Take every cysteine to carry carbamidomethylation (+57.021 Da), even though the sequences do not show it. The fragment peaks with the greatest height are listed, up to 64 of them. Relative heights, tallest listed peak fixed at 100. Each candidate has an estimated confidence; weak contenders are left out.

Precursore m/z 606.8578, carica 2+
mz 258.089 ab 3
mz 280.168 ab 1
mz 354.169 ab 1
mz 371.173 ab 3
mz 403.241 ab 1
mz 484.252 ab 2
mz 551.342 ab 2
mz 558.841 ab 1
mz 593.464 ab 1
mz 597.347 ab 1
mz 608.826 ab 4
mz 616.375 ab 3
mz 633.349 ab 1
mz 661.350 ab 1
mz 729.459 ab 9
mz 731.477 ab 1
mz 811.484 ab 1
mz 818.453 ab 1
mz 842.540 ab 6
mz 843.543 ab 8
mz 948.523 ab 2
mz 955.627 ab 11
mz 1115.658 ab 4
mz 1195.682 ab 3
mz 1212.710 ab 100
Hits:
* PCIIIK[hydroxyisobutyryl]LNR (0.90)
Modifications: hydroxyisobutyrylation on K6 | Molecular formula: C54H97N15O14S | Precursor mass error: -4.1 ppm | Cleavages seen: 5 of 8 | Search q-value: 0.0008 | From protein: Sodium/potassium-transporting ATPase subunit beta-1 (Atp1b1, P14094) | Residues: 174-182 | Organism: Mus musculus | Order not shown by the fragments: K6-R9
Ions assigned:
258.089	b2
371.173	b3
484.252	b4
597.347	b5
616.375	y4
729.459	y5
842.540	y6
955.627	y7
1115.658	y8
1212.710	p

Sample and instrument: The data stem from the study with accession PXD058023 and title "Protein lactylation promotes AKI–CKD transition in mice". In terms of species, the sample is from Mus musculus. Recorded for this sample: material: kidney. Proteolytic enzyme: trypsin. Recorded on timsTOF Pro. Fragment m/z values are singly charged equivalents where a charge could be assigned, and as recorded otherwise.